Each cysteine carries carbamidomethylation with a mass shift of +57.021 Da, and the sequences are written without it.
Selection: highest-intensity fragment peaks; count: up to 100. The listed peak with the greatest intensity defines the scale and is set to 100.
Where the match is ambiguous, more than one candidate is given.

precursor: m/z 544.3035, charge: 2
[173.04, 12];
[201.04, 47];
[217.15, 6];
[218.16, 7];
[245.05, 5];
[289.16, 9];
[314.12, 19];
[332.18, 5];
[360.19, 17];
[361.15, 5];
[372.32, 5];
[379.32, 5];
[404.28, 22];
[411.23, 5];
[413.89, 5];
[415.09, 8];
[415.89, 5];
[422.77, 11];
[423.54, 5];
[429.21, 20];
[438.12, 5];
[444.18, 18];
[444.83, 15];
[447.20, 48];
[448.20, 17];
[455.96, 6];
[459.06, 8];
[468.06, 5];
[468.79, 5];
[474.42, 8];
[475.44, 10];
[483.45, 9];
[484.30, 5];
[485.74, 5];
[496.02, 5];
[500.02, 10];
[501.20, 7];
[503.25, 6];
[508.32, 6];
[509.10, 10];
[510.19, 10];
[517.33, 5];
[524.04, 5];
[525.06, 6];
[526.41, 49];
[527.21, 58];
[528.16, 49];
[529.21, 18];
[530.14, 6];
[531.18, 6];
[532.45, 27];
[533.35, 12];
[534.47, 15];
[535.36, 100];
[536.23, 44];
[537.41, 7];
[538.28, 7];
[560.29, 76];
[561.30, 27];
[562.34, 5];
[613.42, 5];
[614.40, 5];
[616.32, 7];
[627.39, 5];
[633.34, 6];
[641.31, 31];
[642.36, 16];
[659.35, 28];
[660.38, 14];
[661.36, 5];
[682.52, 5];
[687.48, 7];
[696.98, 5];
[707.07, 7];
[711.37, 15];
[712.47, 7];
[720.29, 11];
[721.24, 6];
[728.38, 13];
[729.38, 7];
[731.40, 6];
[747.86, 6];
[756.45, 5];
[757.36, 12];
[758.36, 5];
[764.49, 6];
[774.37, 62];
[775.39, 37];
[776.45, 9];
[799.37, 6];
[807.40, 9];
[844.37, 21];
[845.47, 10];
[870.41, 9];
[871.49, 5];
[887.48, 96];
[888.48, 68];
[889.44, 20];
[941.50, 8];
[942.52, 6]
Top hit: AELDVLSAAAK (0.99)
Monoisotopic mass: 1086.5921 Da
Share of listed intensity explained: 53%
Measured neutral mass: 1086.592 Da
Order not shown by the fragments: A1-E2
Annotation:
173.04  a2+
201.04  b2+
218.16  y2+
289.16  y3+
314.12  b3+
360.19  y4+
361.15  y4+ M+1
411.23  b4-H2O+
429.21  b4+ or y5-H2O+
444.18  y9++
447.20  y5+
448.20  y5+ M+1
535.36  precursor-H2O++
560.29  y6+
561.30  y6+ M+1
641.31  b6+
659.35  y7+
660.38  y7+ M+1
728.38  b7+
729.38  b7+ M+1
756.45  y8-H2O+
757.36  y8-NH3+
758.36  y8-NH3+ M+1
774.37  y8+
775.39  y8+ M+1
799.37  b8+
870.41  b9+
871.49  b9+ M+1
887.48  y9+
888.48  y9+ M+1
941.50  b10+
942.52  b10+ M+1

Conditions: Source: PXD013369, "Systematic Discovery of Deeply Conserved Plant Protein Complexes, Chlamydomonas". Source species: Chlamydomonas reinhardtii. Conditions of this sample: run type: fraction series; strain: UTEX 2337 (cell wall-less); material: whole cells; extract: nuclear extract (CelLytic PN kit); method: size exclusion fractionation (BioSep-SEC-s4000), Orbitrap Fusion; fraction: 14. Digest: trypsin. MS2 resolution: low (0.5 m/z tolerance).